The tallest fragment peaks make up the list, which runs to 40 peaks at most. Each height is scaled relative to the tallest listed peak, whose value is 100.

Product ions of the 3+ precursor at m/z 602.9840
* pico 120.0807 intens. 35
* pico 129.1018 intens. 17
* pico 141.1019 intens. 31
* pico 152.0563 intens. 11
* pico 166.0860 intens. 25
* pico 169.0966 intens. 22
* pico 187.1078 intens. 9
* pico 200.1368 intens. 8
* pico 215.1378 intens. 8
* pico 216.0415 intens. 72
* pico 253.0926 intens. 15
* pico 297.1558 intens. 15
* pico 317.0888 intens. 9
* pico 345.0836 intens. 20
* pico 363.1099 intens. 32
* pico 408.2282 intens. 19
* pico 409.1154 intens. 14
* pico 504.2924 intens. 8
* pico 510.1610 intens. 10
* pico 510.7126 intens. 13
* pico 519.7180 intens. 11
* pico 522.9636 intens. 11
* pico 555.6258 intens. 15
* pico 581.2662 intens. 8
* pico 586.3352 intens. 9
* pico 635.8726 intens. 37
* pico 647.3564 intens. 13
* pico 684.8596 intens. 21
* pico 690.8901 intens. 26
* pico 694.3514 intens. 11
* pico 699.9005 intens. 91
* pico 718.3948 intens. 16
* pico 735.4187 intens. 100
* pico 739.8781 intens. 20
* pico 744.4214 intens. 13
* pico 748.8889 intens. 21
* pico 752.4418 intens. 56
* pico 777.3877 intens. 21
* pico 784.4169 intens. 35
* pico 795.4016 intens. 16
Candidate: AAPAQVRPPS(+79.97)PGNIRPV, highly likely, 90%
Precursor error: +0.0 ppm | Bond coverage: 6 of 16 | Protein match: Ensconsin (MAP7, Q14244) | Location: 356-372 | Species: Homo sapiens | Neutral mass: 1805.930 Da | Cleavage: one end was not made by the enzyme | Residues the ladder does not order: V6-S10, P11-R15, P16-V17
Ions assigned: 141.1019 = int(AP-CO); 169.0966 = int(AP); 215.1378 = y2+; 297.1558 = int(PAQ); 555.6258 = y15+++; 586.3352 = y11-H3PO4++; 635.8726 = y12-H3PO4++; 684.8596 = y12++; 699.9005 = y13-H3PO4++; 735.4187 = y7-NH3+; 739.8781 = y13-H2O++; 748.8889 = y13++; 752.4418 = y7+; 784.4169 = y14++

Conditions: Organism(s): Homo sapiens. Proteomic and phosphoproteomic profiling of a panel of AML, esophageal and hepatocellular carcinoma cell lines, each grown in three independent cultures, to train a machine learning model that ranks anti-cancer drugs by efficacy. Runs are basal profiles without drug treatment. For digestion, trypsin was used. The experiment used Q Exactive Plus as its mass spectrometer.